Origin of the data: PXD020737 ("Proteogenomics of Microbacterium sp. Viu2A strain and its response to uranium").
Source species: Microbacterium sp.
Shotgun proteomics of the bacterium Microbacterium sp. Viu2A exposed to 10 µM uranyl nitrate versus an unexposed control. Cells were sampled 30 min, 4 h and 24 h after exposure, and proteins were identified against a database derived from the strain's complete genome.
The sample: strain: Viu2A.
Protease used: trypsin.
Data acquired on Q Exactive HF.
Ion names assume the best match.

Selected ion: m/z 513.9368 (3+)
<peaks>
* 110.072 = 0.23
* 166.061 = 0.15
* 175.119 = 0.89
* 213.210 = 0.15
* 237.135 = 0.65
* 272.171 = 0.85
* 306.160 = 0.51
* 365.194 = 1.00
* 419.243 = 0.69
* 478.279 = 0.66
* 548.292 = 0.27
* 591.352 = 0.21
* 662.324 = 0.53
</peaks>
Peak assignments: 175.119 -> y1, 306.160 -> y2, 419.243 -> y3, 548.292 -> y4, 662.324 -> y5, 237.135 -> b2, 365.194 -> b3, 478.279 -> b4, 591.352 -> b5, 110.072 -> immonium H
Likeliest peptide: VHQILEGTNEIMR - 0.99
PTMs: none
Molecular formula: C65H110N20O21S
Precursor error: +0.7 ppm
Share of listed intensity explained: 83%
Cleavages seen: 9 of 12
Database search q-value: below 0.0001
Neutral mass: 1538.789 Da
Order not shown by the fragments: V1-H2, E6-T8